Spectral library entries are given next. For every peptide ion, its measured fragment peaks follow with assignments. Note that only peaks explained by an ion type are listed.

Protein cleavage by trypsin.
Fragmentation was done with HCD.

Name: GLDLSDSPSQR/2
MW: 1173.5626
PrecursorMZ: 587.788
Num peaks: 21
143.118 43 a2
171.113 36 b2
173.128 25 int LS-CO
175.119 12 y1
183.113 5 int LS-H2O
201.123 26 int LS
229.118 12 int LD
286.139 57 b3
313.148 3 int PSQ
316.151 3 int DLS
379.671 2 y7-H2O 2+
470.236 3 y4-NH3
487.260 24 y4
557.267 4 y5-NH3
574.293 75 y5
689.319 34 y6
758.340 3 y7-H2O
776.352 100 y7
889.436 19 y8
986.444 4 y9-H2O
1004.454 36 y9
Estimated probability: 0.99